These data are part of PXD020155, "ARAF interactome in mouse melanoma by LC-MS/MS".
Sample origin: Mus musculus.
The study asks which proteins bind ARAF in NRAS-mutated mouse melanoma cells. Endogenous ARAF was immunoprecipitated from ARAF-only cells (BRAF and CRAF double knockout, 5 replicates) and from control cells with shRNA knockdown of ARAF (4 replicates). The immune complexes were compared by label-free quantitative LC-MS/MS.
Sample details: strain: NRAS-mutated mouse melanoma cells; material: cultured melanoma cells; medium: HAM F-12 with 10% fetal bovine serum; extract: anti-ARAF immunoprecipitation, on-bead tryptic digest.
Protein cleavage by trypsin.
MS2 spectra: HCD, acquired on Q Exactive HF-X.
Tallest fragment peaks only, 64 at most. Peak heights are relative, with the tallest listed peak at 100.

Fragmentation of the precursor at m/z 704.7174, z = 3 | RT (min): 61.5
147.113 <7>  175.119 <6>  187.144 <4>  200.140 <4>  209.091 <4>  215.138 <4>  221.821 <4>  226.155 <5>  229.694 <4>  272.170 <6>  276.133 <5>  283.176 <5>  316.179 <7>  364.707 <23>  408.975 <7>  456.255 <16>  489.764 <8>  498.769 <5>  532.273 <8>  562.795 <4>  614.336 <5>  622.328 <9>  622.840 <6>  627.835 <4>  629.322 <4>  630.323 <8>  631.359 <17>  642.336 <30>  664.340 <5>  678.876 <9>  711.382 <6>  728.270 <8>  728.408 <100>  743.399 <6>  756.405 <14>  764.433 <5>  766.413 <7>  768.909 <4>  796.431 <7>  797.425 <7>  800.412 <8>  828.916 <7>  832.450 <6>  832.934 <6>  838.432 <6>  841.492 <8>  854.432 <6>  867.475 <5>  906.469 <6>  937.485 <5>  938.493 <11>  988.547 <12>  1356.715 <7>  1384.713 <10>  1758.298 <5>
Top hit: VRAEWPKEQFIPPYVPR 99%
Elemental formula: C101H150N26O24
Calculated monoisotopic mass: 2111.1316 Da
Error: -0.6 ppm
Matched intensity: 60%
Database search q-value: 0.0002
Protein's organism: Mus musculus
Precursor neutral mass: 2111.130 Da
Residues whose order the peaks leave open: V1-E4, P6-K7, P13-V15
Annotation:
147.113 <7>(n/a)  175.119 <6>(y1)  187.144 <4>(n/a)  200.140 <4>(n/a)  209.091 <4>(n/a)  215.138 <4>(n/a)  221.821 <4>(n/a)  226.155 <5>(internal PK)  229.694 <4>(n/a)  272.170 <6>(y2)  276.133 <5>(internal QF)  283.176 <5>(n/a)  316.179 <7>(y5++)  364.707 <23>(y6++)  408.975 <7>(n/a)  456.255 <16>(b4)  489.764 <8>(b8-H2O++)  498.769 <5>(b8++)  532.273 <8>(n/a)  562.795 <4>(b9++)  614.336 <5>(y5-NH3)  622.328 <9>(n/a)  622.840 <6>(n/a)  627.835 <4>(n/a)  629.322 <4>(n/a)  630.323 <8>(internal PKEQF)  631.359 <17>(y5)  642.336 <30>(b5)  664.340 <5>(n/a)  678.876 <9>(y11-NH3++)  711.382 <6>(y6-NH3)  728.270 <8>(n/a)  728.408 <100>(y6)  743.399 <6>(n/a)  756.405 <14>(n/a)  764.433 <5>(n/a)  766.413 <7>(n/a)  768.909 <4>(n/a)  796.431 <7>(n/a)  797.425 <7>(n/a)  800.412 <8>(n/a)  828.916 <7>(n/a)  832.450 <6>(n/a)  832.934 <6>(n/a)  838.432 <6>(n/a)  841.492 <8>(y7)  854.432 <6>(n/a)  867.475 <5>(b7)  906.469 <6>(n/a)  937.485 <5>(n/a)  938.493 <11>(n/a)  988.547 <12>(y8)  1356.715 <7>(y11-NH3)  1384.713 <10>(b11)  1758.298 <5>(n/a)